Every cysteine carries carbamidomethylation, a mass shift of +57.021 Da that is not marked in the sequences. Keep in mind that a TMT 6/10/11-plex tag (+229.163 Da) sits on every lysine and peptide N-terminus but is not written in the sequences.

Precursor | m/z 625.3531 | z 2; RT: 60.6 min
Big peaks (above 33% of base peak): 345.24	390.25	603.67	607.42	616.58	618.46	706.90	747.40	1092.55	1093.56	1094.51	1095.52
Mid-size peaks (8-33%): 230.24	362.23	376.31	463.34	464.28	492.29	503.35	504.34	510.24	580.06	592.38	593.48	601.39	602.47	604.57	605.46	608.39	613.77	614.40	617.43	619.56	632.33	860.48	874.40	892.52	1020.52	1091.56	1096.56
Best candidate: CIEGGQK - 99%
Molecular formula: C47[13C]8H94N12[15N]2O16S
Calculated monoisotopic mass: 1248.6902 Da
Precursor mass error: +1.2 ppm
Intensity explained: 36%
Bonds covered: 5 of 6
Source protein: Pleckstrin (PLEK, P08567)
Neutral mass: 1248.692 Da
Residues whose order the peaks leave open: none
Peaks accounted for:
362.23	a1
376.31	y1
390.25	b1
503.35	b2
504.34	y2
601.39	y4-NH3
602.47	y4-NH3 isotope
614.40	b3-H2O
616.58	precursor-H2O²⁺
618.46	y4
619.56	y4 isotope
632.33	b3
747.40	y5
860.48	y6
874.40	b6

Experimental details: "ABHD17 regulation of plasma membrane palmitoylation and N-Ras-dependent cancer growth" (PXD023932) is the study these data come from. Organism of origin: Homo sapiens. Experimental condition: strain: OCI-AML3; material: cells. Protease for the digest: trypsin. Fragmented using CID. MS2 resolution: low (0.5 m/z tolerance).